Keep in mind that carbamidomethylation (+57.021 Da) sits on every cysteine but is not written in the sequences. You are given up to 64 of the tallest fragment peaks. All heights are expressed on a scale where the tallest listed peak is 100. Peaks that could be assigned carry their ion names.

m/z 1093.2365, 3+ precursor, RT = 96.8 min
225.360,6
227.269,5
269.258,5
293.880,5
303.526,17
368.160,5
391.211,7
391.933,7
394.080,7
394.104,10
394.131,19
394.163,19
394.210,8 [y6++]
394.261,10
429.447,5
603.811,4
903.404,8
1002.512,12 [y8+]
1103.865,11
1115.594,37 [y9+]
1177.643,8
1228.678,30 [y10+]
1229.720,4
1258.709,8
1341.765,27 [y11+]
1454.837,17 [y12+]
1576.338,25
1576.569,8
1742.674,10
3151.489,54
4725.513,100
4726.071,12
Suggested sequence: TLVDSLASETSGDFESALLLILNTCLNRPK (confidence 60%)
Precursor neutral mass: 3276.688 Da

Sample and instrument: The sample was prepared from Schistosoma mansoni. The sample: material: esophageal fragment; time: adult, 45 days after mouse infection. Digestion of the proteins employed trypsin.